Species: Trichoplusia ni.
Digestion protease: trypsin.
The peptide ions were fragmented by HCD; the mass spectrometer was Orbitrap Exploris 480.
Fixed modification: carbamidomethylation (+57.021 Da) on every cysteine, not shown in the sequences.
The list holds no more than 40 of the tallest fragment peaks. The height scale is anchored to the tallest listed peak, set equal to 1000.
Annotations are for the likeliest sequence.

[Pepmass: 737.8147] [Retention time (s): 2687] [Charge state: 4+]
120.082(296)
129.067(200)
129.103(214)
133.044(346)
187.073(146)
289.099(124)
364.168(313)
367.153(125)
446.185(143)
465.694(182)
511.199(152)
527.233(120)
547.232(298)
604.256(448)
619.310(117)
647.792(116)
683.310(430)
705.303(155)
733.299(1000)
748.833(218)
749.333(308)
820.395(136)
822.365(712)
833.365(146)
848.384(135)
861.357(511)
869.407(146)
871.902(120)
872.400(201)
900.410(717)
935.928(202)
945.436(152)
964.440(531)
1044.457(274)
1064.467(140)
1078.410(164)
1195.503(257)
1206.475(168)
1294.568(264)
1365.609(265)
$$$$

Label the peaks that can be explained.
120.082 imm(F), 129.067 internal GA, 129.103 y1-H2O, 133.044 imm(C(cam)), 187.073 internal GE, 289.099 internal QC, 364.168 y3, 367.153 b6²⁺, 446.185 b3, 511.199 b8²⁺, 527.233 y4, 547.232 b4, 604.256 b5, 647.792 y10²⁺, 683.310 y11²⁺, 705.303 a6, 733.299 b6, 748.833 y12²⁺, 749.333 y12²⁺+i, 820.395 y6, 822.365 y13²⁺, 833.365 a7, 861.357 b7, 871.902 y14²⁺, 872.400 y14²⁺+i, 900.410 y15²⁺, 935.928 y16²⁺, 964.440 y17²⁺, 1044.457 y18²⁺, 1064.467 y8, 1078.410 b9, 1195.503 y9, 1206.475 b11, 1294.568 y10, 1365.609 y11

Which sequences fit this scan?
RECTGEQCGAGVFMAVMEDRHYCGK (confidence 0.99)

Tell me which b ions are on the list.
b3, b4, b5, b6, b7, b8, b9 and b11.

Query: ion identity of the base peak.
mz=733.299; ion=b6; description=the first 6 residues (RECTGE), charge 1+

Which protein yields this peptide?
Ubiquitin-ribosomal protein eS31 fusion protein (LOC113506374, A0A7E5WXJ8), residues 119 to 143.